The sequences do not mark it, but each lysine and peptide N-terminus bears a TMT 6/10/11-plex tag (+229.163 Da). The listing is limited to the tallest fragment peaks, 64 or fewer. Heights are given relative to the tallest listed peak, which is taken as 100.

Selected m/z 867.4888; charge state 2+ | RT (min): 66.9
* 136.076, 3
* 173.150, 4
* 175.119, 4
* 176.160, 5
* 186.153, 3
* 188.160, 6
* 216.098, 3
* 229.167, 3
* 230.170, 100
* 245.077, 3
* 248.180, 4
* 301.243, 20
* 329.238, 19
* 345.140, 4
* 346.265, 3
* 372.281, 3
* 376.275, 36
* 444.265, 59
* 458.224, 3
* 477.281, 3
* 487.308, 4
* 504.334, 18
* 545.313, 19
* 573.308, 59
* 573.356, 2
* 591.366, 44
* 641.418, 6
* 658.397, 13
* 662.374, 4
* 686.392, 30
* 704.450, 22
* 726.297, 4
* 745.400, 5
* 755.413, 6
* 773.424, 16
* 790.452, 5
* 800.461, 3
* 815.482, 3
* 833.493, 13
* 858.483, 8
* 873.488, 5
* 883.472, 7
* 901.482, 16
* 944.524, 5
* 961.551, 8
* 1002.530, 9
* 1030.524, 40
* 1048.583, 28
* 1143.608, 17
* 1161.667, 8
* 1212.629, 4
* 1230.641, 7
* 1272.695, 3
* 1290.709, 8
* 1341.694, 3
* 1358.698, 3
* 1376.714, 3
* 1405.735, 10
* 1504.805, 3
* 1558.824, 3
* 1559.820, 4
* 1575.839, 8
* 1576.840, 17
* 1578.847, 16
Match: VDEISQEISQK - 0.99
Molecular formula: C69[13C]8H130N16[15N]2O26; Calculated monoisotopic mass: 1732.9613 Da; Explained intensity: 85%; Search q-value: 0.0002; Source protein: Titin (sls, Q9I7U4); Residues: 6410-6420; Protein's organism: Drosophila melanogaster
Peak annotations:
* 136.076, 3 "?"
* 173.150, 4 "?"
* 175.119, 4 "?"
* 176.160, 5 "?"
* 186.153, 3 "?"
* 188.160, 6 "?"
* 216.098, 3 "int. SQ"
* 229.167, 3 "?"
* 230.170, 100 "intact tag"
* 245.077, 3 "int. DE"
* 248.180, 4 "?"
* 301.243, 20 "a1"
* 329.238, 19 "b1"
* 345.140, 4 "int. SQE"
* 346.265, 3 "?"
* 372.281, 3 "?"
* 376.275, 36 "y1"
* 444.265, 59 "b2"
* 458.224, 3 "int. EISQ"
* 477.281, 3 "?"
* 487.308, 4 "y2-NH3"
* 504.334, 18 "y2"
* 545.313, 19 "a3"
* 573.308, 59 "b3"
* 573.356, 2 "y3-H2O"
* 591.366, 44 "y3"
* 641.418, 6 "?"
* 658.397, 13 "a4"
* 662.374, 4 "?"
* 686.392, 30 "b4"
* 704.450, 22 "y4"
* 726.297, 4 "?"
* 745.400, 5 "?"
* 755.413, 6 "b5-H2O"
* 773.424, 16 "b5"
* 790.452, 5 "?"
* 800.461, 3 "?"
* 815.482, 3 "y5-H2O"
* 833.493, 13 "y5"
* 858.483, 8 "p-H2O++"
* 873.488, 5 "a6"
* 883.472, 7 "b6-H2O"
* 901.482, 16 "b6"
* 944.524, 5 "y6-NH3"
* 961.551, 8 "y6"
* 1002.530, 9 "a7"
* 1030.524, 40 "b7"
* 1048.583, 28 "y7"
* 1143.608, 17 "b8"
* 1161.667, 8 "y8"
* 1212.629, 4 "b9-H2O"
* 1230.641, 7 "b9"
* 1272.695, 3 "y9-H2O"
* 1290.709, 8 "y9"
* 1341.694, 3 "?"
* 1358.698, 3 "b10"
* 1376.714, 3 "?"
* 1405.735, 10 "y10"
* 1504.805, 3 "?"
* 1558.824, 3 "?"
* 1559.820, 4 "?"
* 1575.839, 8 "?"
* 1576.840, 17 "?"
* 1578.847, 16 "?"

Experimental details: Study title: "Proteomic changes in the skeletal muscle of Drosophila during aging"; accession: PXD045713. Sample organism: Drosophila melanogaster. Experimental condition: run type: fraction series; strain: w1118; material: thorax (skeletal muscle), male; mixed conditions: age 1 week and 8 weeks; fraction: 9. Proteins were subjected to digestion with trypsin. Instrument: Orbitrap Fusion (fragmentation by HCD).